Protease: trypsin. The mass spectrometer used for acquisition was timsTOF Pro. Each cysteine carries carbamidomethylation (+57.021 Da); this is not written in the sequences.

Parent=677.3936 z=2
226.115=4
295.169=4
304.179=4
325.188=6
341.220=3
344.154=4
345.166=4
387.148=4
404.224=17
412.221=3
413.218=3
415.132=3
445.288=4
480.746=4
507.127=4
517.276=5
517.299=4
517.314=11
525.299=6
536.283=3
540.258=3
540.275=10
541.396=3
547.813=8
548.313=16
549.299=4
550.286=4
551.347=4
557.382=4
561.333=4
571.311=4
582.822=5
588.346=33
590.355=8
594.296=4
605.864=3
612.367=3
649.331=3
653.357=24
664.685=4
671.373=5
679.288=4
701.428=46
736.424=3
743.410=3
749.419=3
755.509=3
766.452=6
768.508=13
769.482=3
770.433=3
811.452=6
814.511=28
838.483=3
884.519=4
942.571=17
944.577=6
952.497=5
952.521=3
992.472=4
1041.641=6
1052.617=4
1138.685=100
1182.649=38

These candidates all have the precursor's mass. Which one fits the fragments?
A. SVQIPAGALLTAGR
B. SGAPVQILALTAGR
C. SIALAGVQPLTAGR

Best fit: B

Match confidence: 0.99
Peaks accounted for: 325.188 [PVQ internal], 341.220 [VQI internal], 404.224 [y4], 412.221 [b5], 517.314 [y5], 540.275 [b6], 561.333 [y11-NH3^2], 571.311 [y6-NH3], 588.346 [y6], 653.357 [b7], 701.428 [y7], 749.419 [b8-NH3], 766.452 [b8], 814.511 [y8], 942.571 [y9], 1041.641 [y10], 1138.685 [y11]